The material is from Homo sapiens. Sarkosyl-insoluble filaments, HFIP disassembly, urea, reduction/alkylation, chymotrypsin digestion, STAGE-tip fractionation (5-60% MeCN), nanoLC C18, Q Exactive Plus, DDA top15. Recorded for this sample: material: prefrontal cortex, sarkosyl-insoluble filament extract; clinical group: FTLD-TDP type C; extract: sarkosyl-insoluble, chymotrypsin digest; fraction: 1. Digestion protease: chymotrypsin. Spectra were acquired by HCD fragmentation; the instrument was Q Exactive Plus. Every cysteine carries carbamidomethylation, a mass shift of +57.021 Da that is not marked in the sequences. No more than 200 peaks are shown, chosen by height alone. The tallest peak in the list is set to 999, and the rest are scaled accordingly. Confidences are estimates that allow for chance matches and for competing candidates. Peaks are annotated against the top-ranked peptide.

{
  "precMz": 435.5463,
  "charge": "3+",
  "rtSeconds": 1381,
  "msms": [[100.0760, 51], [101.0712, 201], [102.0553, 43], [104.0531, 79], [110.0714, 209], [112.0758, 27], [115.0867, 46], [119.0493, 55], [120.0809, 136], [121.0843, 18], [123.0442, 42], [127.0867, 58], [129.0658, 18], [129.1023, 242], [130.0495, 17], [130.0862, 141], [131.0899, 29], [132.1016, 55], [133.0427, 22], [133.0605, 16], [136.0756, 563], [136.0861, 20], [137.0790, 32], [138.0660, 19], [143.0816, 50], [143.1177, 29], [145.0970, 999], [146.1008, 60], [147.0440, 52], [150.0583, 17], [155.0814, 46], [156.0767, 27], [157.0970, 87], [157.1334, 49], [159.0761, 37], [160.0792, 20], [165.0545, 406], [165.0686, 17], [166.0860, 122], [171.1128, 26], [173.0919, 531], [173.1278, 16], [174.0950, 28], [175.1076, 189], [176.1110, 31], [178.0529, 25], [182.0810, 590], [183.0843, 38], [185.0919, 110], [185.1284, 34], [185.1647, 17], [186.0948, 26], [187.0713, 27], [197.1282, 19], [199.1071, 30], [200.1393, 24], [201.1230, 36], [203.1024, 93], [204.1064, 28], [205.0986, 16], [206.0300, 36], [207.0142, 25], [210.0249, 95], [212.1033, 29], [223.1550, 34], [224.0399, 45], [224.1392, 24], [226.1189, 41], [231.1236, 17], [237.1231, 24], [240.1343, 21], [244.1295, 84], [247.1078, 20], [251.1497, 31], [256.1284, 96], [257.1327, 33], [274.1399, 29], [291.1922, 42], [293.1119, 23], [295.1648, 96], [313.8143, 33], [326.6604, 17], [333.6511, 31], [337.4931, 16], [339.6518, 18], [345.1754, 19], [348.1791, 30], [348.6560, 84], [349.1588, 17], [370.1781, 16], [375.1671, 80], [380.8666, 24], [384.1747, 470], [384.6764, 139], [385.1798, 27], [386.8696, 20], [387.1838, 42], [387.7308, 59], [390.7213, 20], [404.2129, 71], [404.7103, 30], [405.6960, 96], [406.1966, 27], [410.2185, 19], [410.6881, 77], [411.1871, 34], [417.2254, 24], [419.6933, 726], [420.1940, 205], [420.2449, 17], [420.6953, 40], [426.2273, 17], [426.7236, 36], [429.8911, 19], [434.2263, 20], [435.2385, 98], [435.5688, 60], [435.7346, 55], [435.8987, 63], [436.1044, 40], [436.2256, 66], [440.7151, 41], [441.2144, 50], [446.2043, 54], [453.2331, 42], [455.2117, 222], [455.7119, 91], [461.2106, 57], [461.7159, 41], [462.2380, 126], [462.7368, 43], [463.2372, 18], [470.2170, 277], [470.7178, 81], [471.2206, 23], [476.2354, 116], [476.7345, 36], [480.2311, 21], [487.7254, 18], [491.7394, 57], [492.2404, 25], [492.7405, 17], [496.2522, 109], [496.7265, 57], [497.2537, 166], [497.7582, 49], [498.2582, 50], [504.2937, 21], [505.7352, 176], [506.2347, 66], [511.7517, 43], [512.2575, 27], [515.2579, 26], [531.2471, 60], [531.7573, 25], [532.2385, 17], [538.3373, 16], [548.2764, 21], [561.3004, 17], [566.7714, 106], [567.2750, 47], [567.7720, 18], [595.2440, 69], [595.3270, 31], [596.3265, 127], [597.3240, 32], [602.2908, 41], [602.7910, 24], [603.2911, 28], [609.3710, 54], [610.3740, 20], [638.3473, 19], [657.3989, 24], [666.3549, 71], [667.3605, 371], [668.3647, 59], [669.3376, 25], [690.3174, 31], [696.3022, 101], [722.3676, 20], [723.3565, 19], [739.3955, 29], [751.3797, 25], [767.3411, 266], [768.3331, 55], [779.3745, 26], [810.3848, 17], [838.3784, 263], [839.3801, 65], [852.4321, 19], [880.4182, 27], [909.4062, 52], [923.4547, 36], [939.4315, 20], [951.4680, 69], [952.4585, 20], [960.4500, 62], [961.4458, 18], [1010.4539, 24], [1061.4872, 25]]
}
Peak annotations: 145.10 a2, 182.08 y1, 136.08 immonium Y, 173.09 b2, 470.22 b9++, 110.07 immonium H, 505.74 b10++, 566.77 y10++, 295.16 y2, 244.13 b3, 470.72 b9++ M+1, 506.23 b10++ M+1, 960.45 y8, 146.10 a2 M+1, 461.21 b9-H2O++, 496.73 b10-H2O++, 567.28 y10++ M+1, 155.08 b2-H2O, 102.06 immonium E, 226.12 b3-H2O, 461.72 b9-H2O++ M+1, 602.29 y11++, 183.08 y1 M+1, 137.08 immonium Y M+1, 174.10 b2 M+1, 603.29 y11++ M+2, 602.79 y11++ M+1, 471.22 b9++ M+2, 480.23 internal-GERH, 939.43 b9, 345.18 b4, 961.45 y8 M+1, 567.77 y10++ M+2
Best hit: TAATGERHDALY (99%)
Elemental formula: C55H85N17O20; Calculated monoisotopic mass: 1303.6157 Da; Mass error: +1.1 ppm; Share of listed intensity explained: 31%; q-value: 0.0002; Protein match: Disco-interacting protein 2 homolog B (DIP2B, Q9P265); Protein's organism: Homo sapiens